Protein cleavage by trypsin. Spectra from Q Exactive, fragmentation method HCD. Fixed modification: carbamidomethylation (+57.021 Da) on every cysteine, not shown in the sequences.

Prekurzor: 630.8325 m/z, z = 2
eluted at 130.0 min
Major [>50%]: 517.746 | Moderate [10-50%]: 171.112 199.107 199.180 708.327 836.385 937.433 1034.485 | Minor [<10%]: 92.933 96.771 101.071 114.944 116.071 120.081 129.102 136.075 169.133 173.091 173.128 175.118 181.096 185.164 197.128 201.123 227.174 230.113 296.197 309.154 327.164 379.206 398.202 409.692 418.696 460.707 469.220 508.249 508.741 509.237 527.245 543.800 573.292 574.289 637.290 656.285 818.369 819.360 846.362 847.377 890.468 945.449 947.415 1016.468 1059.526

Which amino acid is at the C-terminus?
Arginine, written R.

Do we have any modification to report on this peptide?
No, none to report.

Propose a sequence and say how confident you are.
LIPTQAEEGFR (near certain)

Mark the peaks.
- 517.746: y9++
- 1034.485: y9
- 199.180: a2
- 836.385: y7
- 937.433: y8
- 708.327: y6
- 199.107: internal PT
- 171.112: internal PT-CO
- 227.174: b2
- 637.290: y5
- 309.154: internal PTQ-H2O
- 508.741: y9-H2O++
- 509.237: y9-NH3++
- 379.206: y3
- 409.692: y7-H2O++
- 508.249: y4
- 327.164: internal PTQ
- 469.220: y8++
- 101.071: imm Q
- 398.202: internal PTQA
- 175.118: y1
- 819.360: y7-NH3
- 574.289: y10++
- 418.696: y7++
- 181.096: internal PT-H2O
- 230.113: internal TQ
- 1016.468: y9-H2O
- 120.081: imm F
- 656.285: internal PTQAEE
- 527.245: internal PTQAE
- 818.369: y7-H2O
- 460.707: y8-NH3++

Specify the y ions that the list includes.
y1, y3, y4, y5, y6, y7, y8, y9 and y10.